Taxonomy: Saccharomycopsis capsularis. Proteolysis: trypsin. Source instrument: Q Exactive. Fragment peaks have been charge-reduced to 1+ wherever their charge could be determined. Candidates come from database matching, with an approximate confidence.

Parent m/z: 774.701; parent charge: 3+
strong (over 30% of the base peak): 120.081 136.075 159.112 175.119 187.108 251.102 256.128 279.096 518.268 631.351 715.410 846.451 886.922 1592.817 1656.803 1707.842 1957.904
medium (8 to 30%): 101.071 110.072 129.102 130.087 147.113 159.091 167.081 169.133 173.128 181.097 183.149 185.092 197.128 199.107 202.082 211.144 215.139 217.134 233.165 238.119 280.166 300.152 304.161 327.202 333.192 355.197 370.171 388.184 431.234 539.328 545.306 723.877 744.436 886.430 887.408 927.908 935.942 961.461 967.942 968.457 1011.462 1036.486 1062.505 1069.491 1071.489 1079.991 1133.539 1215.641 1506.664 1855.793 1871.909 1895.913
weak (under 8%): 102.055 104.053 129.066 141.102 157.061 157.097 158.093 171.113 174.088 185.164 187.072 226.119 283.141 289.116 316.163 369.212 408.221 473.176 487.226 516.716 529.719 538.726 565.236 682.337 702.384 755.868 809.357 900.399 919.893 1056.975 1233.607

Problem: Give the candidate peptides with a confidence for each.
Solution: VSNSYDFFM(ox)RGEEILSGAQR (high)

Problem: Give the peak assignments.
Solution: immonium Q at 101.071, immonium E at 102.055, immonium M at 104.053, immonium F at 120.081, immonium Y at 136.075, y1-NH3 at 158.093, a2 at 159.112, y1 at 175.119, b2 at 187.108, b3-H2O at 283.141, int(SNS) at 289.116, b4-H2O at 370.171, b4 at 388.184, y4 at 431.234, y5 at 518.268, y6 at 631.351, y7 at 744.436, y15²⁺ at 886.430, y16²⁺ at 967.942, y17²⁺ at 1011.462, y11 at 1215.641, y14-CH4SO at 1592.817, y14 at 1656.803, y15-CH4SO at 1707.842

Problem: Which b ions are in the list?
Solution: b2 and b4.